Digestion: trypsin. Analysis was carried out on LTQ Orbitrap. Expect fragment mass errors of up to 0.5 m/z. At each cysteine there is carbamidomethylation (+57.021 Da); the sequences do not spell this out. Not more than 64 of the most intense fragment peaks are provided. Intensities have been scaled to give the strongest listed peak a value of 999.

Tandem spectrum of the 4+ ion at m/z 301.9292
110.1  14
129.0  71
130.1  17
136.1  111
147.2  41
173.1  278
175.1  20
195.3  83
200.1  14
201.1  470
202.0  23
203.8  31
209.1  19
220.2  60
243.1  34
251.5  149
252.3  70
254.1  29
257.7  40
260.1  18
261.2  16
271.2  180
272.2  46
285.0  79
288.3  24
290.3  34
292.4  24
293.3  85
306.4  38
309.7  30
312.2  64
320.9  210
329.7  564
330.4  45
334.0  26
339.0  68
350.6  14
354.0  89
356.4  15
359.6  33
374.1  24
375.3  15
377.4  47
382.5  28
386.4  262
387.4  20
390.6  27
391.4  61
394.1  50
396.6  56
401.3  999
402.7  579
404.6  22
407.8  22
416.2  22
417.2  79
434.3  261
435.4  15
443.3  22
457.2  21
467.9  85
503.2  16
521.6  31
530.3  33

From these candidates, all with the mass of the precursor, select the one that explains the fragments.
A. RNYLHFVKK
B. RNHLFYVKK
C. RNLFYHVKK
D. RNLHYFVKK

RNYLHFVKK (A). Matched b and y ions: 17 for A, 13 for B, 10 for C and 12 for D.

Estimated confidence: confident
Assignments:
  136.1 imm. Y
  147.2 y(1)
  271.2 b(2)
  329.7 y(5)^2
  386.4 y(6)^2
  434.3 b(3)
  435.4 b(3) M+1
  467.9 y(7)^2